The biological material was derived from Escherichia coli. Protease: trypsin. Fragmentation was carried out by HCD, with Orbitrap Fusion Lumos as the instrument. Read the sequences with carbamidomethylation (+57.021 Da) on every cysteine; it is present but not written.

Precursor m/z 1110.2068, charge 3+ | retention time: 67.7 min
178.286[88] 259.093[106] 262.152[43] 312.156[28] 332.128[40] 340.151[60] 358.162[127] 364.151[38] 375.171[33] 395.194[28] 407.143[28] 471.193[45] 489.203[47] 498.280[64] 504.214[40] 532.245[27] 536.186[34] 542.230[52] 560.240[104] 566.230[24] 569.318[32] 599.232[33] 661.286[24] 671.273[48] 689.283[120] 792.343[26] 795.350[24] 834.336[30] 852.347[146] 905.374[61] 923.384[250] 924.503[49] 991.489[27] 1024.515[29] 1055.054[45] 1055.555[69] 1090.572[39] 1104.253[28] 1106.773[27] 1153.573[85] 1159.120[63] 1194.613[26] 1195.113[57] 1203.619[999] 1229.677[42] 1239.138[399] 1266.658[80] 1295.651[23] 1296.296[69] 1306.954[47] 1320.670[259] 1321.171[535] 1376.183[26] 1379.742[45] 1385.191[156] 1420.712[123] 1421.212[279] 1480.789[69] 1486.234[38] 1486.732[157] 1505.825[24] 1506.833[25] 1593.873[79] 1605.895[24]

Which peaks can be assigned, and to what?
m/z 1203.619: y22++
m/z 1321.171: y24++ isotope
m/z 1239.138: y23++
m/z 1421.212: y26++ isotope
m/z 1320.670: y24++
m/z 923.384: b8
m/z 1385.191: y25++
m/z 852.347: b7
m/z 358.162: b3
m/z 1420.712: y26++
m/z 689.283: b6
m/z 259.093: b2
m/z 560.240: b5
m/z 1153.573: y10
m/z 1266.658: y11
m/z 1593.873: y14
m/z 1480.789: y13
m/z 1055.555: y19++ isotope
m/z 498.280: y4
m/z 905.374: b8-H2O
m/z 340.151: b3-H2O
m/z 1195.113: y22-NH3++
m/z 542.230: b5-H2O
m/z 924.503: y8
m/z 671.273: b6-H2O
m/z 489.203: b4
m/z 471.193: b4-H2O
m/z 1055.054: y19++
m/z 1379.742: y12
m/z 262.152: y2
m/z 332.128: internal MAE
m/z 1090.572: y20++
m/z 1486.234: y27++
m/z 364.151: internal AEY
m/z 599.232: internal PEAGED
m/z 569.318: y5
m/z 834.336: b7-H2O
m/z 532.245: a5
m/z 1376.183: y25-H2O++
m/z 1194.613: y22-H2O++
m/z 661.286: a6

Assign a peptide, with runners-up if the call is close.
EEVMAEYAPEAGEDTILTLLNDNQLAHVSR, probability 0.99